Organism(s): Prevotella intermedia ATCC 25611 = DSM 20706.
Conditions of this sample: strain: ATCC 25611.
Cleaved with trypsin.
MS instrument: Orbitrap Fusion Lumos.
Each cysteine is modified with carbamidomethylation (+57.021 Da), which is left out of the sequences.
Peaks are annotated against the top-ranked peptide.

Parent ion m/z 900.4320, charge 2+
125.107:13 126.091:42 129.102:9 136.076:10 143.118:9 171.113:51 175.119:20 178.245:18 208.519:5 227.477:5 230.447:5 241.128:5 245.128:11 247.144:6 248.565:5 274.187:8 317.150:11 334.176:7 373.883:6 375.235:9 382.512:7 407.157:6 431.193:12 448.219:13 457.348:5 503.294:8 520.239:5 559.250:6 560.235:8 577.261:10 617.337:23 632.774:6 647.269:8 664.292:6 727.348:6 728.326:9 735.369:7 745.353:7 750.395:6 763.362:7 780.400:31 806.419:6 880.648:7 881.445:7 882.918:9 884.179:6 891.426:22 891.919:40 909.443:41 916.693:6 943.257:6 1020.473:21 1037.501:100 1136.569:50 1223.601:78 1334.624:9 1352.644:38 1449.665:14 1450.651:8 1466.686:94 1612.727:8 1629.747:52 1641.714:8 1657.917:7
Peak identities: {"1037.501": "y8", "1466.686": "y12", "1223.601": "y10", "1629.747": "y13", "171.113": "b1", "1136.569": "y9", "909.443": "y7", "891.919": "precursor-NH3++", "1352.644": "y11", "780.400": "y6", "617.337": "y5", "891.426": "b7", "1020.473": "b8", "175.119": "y1", "1449.665": "y12-NH3", "448.219": "b3", "431.193": "b3-NH3", "317.150": "b2-NH3", "577.261": "b4", "136.076": "immonium Y", "143.118": "a1", "1334.624": "y11-H2O", "375.235": "y3", "1612.727": "y13-NH3", "560.235": "b4-NH3", "647.269": "b5-NH3", "503.294": "y4", "274.187": "y2", "745.353": "b6-H2O", "334.176": "b2", "763.362": "b6", "735.369": "a6", "407.157": "internal YNE", "559.250": "b4-H2O", "664.292": "b5", "520.239": "internal VQEY"}
Suggested sequence: [Acetyl]-KYNESVQEYNQTVR
Confidence: 0.90
Calculated mass: 1798.8486 Da
Precursor mass error: +0.5 ppm
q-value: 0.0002
Residues whose order the peaks leave open: none